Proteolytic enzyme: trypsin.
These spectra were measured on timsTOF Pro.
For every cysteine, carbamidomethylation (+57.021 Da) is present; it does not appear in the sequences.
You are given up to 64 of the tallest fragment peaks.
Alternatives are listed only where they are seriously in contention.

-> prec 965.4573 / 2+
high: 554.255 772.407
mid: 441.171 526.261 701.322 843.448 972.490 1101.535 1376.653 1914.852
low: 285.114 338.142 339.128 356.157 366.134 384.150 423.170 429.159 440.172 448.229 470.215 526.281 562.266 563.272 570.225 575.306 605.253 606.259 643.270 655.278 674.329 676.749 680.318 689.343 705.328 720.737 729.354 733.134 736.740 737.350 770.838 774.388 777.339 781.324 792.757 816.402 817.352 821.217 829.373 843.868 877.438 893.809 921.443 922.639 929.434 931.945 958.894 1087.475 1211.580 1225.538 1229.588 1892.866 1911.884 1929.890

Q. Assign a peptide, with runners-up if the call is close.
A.
1. (-17.03)-QNSAGIFQEEAPINSWR, probability 0.99

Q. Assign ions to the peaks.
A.
356.157 → a4+
384.150 → b4+
441.171 → b5+
448.229 → y3+
526.261 → a6+
554.255 → b6+
562.266 → y4+
680.318 → y11-NH3++
701.322 → b7+
772.407 → y6+
829.373 → b8+
843.448 → y7+
972.490 → y8+
1087.475 → b10+
1101.535 → y9+
1211.580 → y10-H2O+
1229.588 → y10+
1376.653 → y11+
1929.890 → prec+

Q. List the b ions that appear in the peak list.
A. b4, b5, b6, b7, b8 and b10.